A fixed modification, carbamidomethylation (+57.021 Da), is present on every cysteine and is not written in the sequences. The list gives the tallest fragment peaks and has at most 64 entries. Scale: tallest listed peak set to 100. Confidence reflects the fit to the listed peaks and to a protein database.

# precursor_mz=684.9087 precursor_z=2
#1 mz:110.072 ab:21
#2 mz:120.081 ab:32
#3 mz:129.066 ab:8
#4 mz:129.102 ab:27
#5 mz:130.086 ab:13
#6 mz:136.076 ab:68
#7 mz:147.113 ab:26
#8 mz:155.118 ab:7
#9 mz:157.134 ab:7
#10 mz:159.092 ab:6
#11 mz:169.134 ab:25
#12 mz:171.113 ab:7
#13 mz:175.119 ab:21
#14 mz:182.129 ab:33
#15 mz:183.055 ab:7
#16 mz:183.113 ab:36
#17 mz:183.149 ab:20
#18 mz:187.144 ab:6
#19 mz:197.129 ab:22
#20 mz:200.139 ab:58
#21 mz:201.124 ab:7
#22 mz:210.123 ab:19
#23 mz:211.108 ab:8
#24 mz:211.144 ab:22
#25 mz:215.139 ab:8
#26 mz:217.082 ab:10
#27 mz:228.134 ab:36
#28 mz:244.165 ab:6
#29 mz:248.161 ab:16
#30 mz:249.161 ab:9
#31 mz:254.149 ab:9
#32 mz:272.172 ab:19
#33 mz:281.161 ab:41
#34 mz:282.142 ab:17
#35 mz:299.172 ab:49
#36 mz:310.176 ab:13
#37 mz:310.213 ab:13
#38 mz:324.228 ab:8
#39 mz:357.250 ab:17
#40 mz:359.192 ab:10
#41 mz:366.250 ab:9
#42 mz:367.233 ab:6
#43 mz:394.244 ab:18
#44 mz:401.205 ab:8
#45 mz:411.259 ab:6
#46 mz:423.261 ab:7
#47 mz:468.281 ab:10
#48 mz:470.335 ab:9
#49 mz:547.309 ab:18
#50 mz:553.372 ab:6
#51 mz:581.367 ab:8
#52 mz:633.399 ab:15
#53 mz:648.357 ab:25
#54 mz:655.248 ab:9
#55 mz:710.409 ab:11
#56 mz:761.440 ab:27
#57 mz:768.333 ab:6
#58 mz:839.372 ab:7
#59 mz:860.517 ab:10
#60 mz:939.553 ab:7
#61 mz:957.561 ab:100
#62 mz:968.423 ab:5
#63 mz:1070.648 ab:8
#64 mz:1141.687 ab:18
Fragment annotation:
147.11  y1 +K
248.16  y2 +T
547.31  y5 +GLE
648.36  y6 +T
761.44  y7 +L
860.52  y8 +V
957.56  y9 +P
1070.65  y10 +L
1141.69  y11 +A
228.13  b2 +QV
299.17  b3 +A
129.10  y1-H2O
130.09  y1-NH3
359.19  y3-H2O
939.55  y9-H2O
210.12  b2-H2O
211.11  b2-NH3
281.16  b3-H2O
282.14  b3-NH3
394.24  b4-H2O
200.14  a2
169.13  internal-PV-CO
171.11  internal-VA
183.15  internal-LP-CO
187.14  internal-LT-CO
197.13  internal-PV
211.14  internal-LP
215.14  internal-LT
310.21  internal-LPV
401.21  internal-TGLE
411.26  internal-PVLT
468.28  internal-PVLTG
581.37  internal-PVLTGL
Peptide matches: {"QVALPVLTGLETK": "very strong"}
Mods: none | Monoisotopic mass: 1367.8024 Da | Bond coverage: 9 of 12 | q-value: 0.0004 | Neutral mass: 1367.803 Da | Cleavage: one end was not made by the enzyme | Order not fixed by the main ion series: Q1-V2, G9-E11

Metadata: Species in the dataset: Spodoptera frugiperda and Trichoplusia ni. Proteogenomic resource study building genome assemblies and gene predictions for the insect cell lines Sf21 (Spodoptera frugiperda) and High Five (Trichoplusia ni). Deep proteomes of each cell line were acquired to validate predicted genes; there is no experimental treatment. Sample conditions: strain: Sf21; material: cells; extract: tryptic peptides, high pH reversed-phase prefractionated; method: MaxQuant Andromeda peak list, HCD FTMS. Proteolytic enzyme: trypsin. Fragments with a clear isotope pattern were recalculated as singly charged ions.